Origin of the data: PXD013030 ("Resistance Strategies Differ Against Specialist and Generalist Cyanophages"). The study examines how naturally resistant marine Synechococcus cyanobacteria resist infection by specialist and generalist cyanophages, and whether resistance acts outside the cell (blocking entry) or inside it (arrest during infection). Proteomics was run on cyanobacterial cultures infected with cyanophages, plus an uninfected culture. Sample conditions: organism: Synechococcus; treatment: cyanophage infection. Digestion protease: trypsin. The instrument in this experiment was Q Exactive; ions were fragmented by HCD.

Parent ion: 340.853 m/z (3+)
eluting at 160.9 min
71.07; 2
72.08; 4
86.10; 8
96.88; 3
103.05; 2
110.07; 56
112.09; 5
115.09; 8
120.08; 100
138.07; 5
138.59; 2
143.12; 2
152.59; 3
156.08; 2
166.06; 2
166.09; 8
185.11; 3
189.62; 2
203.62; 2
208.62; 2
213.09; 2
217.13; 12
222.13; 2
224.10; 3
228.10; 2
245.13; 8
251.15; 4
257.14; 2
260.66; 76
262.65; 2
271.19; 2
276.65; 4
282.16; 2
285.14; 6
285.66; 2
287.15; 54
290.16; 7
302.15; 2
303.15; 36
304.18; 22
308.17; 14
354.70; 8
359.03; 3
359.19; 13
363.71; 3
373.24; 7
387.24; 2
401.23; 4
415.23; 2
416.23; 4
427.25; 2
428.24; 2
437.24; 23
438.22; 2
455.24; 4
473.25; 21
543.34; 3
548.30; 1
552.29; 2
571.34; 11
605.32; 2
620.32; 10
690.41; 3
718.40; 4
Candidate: FRPFGIHF
P(correct): 99%
PTMs: none | Molecular formula: C52H69N13O9 | Calculated monoisotopic mass: 1019.5341 Da | Matched intensity: 71% | Backbone bonds with an ion: 7 of 7 | Order taken from the database: none
Peak assignments: 120.08 [Imm-F]; 110.07 [Imm-H]; 287.15 [b2-17]; 303.15 [y2]; 437.24 [y7^2]; 304.18 [b2]; 473.25 [y4]; 308.17 [GIH internal]; 359.19 [y6^2]; 217.13 [PF-28 internal]; 620.32 [y5]; 245.13 [PF internal]; 86.10 [Imm-L/I]; 166.09 [y1]; 373.24 [a3]; 285.14 [y2-18]; 112.09 [Imm-R-17]; 401.23 [b3]; 455.24 [y4-18]; 416.23 [y3]; 251.15 [IH internal]; 718.40 [b6]; 690.41 [a6]; 152.59 [b2^2]; 605.32 [b5]; 302.15 [PFG internal]; 208.62 [y3^2]; 428.24 [b7^2]; 552.29 [PFGIH internal]; 415.23 [PFGI internal]; 548.30 [b4]